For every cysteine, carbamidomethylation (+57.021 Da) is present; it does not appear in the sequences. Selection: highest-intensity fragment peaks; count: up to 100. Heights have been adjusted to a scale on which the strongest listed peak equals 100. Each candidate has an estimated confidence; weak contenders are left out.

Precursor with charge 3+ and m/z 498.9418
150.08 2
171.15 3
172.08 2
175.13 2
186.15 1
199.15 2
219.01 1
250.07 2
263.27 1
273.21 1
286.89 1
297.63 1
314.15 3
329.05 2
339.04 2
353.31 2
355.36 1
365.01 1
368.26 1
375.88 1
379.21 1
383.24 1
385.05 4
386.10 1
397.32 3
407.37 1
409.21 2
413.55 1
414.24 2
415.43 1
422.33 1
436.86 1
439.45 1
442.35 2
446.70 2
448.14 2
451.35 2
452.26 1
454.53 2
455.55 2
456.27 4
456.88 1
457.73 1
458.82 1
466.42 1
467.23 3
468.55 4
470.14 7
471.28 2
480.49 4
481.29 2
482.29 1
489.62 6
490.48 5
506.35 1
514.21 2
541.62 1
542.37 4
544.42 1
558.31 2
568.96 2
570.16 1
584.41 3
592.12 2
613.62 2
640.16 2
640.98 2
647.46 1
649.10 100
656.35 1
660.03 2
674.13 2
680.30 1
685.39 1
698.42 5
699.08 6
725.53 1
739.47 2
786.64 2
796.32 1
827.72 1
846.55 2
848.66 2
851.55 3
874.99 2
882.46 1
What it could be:
1. VVDVAQNLVCHLK (firm)
Chemical formula: C65H111N19O19S | Backbone bonds with an ion: 4 of 12 | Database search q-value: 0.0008 | Protein match: Interferon-induced GTP-binding protein Mx1 (MX1, Q9N0Y3) | Location: 256-268 | Organism: Canis lupus | Measured neutral mass: 1493.804 Da | Residues whose order the peaks leave open: V4-Q6, N7-C10, H11-K13
Interpreted peaks:
171.15 → a2
314.15 → b3
397.32 → y3
442.35 → y7^2+
649.10 → y11^2+

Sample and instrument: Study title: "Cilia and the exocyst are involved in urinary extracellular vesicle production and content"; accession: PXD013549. This sample is of Canis lupus familiaris origin. Conditions of this sample: strain: MDCK; material: extracellular vesicles from conditioned medium; medium: MEM with 5% exosome-depleted FBS; extract: ultracentrifugation pellet, tryptic digest. The protease here was trypsin. Data acquired on LTQ Orbitrap Elite. Fragment masses are of low resolution, good to about 0.5 m/z.